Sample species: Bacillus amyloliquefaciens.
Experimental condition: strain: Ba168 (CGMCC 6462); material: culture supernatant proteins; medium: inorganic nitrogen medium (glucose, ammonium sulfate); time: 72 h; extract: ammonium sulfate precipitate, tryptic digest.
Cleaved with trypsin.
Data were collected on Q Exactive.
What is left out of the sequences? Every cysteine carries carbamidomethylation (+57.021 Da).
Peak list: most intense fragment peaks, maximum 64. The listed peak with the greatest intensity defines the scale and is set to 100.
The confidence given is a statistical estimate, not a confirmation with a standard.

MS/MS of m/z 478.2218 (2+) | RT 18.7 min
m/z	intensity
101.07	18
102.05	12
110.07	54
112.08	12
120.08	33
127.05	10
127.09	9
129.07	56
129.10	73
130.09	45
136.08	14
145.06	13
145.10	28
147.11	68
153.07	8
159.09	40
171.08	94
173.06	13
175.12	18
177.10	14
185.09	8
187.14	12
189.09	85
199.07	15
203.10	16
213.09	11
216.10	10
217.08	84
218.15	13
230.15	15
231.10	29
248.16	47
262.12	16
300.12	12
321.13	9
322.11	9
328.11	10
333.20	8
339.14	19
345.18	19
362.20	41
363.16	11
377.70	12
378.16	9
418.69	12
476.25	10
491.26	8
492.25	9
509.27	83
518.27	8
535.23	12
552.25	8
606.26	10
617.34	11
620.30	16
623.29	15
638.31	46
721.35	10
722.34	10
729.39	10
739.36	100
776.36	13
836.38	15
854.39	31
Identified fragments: 147.11 is y_1; 248.16 is y_2; 362.20 is y_3; 509.27 is y_4; 638.31 is y_5; 739.36 is y_6; 854.39 is y_7; 217.08 is b_2; 129.10 is y_1-H2O; 130.09 is y_1-NH3; 230.15 is y_2-H2O; 345.18 is y_3-NH3; 491.26 is y_4-H2O; 492.25 is y_4-NH3; 620.30 is y_5-H2O; 721.35 is y_6-H2O; 722.34 is y_6-NH3; 836.38 is y_7-H2O; 418.69 is y_7-H2O^2; 199.07 is b_2-H2O; 300.12 is b_3-H2O; 189.09 is a_2; 203.10 is int. TE-CO; 213.09 is int. TE-H2O; 216.10 is int. NT; 231.10 is int. TE; 262.12 is int. FN; 363.16 is int. FNT; 378.16 is int. TEF; 102.05 is immonium E; 120.08 is immonium F
Peptide matches:
- TDTEFNTK, almost certain, 99%
Modifications: none
Elemental formula: C40H62N10O17
Mass error: -0.4 ppm
Matched intensity: 62%
Bonds covered: 7 of 7
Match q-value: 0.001
Specificity: one end was not made by the enzyme
Stretches of unproven order: none